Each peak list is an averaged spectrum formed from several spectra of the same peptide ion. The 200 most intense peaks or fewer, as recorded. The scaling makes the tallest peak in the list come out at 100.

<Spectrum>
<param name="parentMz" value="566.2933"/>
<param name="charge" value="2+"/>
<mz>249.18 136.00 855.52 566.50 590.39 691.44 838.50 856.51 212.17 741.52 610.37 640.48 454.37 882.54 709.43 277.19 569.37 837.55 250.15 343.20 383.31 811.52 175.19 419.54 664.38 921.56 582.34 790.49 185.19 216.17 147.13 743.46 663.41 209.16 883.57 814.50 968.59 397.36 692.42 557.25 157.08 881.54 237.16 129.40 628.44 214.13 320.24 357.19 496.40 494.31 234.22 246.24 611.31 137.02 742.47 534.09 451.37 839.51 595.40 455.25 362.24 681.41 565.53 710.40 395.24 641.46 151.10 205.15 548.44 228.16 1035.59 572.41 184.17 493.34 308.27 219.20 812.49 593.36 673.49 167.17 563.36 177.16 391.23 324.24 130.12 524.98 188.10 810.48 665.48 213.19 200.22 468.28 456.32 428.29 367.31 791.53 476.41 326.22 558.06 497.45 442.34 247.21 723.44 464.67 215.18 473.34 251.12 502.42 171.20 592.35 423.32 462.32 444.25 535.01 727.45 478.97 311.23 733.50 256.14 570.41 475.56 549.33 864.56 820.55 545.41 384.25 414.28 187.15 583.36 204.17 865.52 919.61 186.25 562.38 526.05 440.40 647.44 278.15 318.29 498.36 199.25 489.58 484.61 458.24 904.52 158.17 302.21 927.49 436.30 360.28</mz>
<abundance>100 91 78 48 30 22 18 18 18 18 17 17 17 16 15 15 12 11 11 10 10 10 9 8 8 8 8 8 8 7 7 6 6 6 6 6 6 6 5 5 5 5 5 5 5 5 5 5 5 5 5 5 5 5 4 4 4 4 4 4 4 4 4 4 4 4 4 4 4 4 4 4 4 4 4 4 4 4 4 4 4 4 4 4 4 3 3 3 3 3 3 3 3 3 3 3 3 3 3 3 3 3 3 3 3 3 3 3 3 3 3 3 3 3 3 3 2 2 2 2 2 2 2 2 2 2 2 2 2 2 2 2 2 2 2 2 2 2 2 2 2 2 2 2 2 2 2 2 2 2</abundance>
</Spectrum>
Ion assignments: 147.13 y1+, 246.24 y2+, 249.18 a2+, 277.19 b2+, 383.31 y3+, 384.25 y3+ iso1, 391.23 b3+, 419.54 y8-H2O++, 454.37 y4+, 455.25 y4+ iso1, 563.36 b5+, 569.37 y5+, 570.41 y5+ iso1, 640.48 y6+, 641.46 y6+ iso1, 723.44 y7-H2O+, 741.52 y7+, 742.47 y7+ iso1, 837.55 y8-H2O+, 838.50 y8-NH3+, 839.51 y8-NH3+ iso1, 855.52 y8+, 856.51 y8+ iso1
Peptide: YINTADAHVK (prob. 99%)
Mods: none
Bond coverage: 8 of 9

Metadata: Species sampled: Zea mays. Acquired with HCD fragmentation. The fragment scans are low resolution (about ±0.5 m/z).